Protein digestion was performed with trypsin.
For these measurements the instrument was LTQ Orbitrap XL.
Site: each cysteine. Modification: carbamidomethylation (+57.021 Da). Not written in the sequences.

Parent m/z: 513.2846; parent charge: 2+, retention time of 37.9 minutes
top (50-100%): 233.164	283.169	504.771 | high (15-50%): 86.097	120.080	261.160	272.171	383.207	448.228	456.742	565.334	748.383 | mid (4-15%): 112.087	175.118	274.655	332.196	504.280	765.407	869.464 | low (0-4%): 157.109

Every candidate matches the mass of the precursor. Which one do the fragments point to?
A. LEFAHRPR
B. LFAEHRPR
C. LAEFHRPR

The peptide is LFAEHRPR (B). b and y ion matches: 5 for A, 9 for B and 5 for C.

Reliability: high
Fragment ions:
y4++	283.169
parent-NH3++	504.771
a2	233.164
L/I immonium	86.097
y7++	456.742
y2	272.171
b2	261.160
F immonium	120.080
y6++	383.207
y7-NH3++	448.228
y4	565.334
y6-NH3	748.383
parent-H2O++	504.280
y6	765.407
b3	332.196
R-NH3 immonium	112.087
y1	175.118
y4-NH3++	274.655
y1-H2O	157.109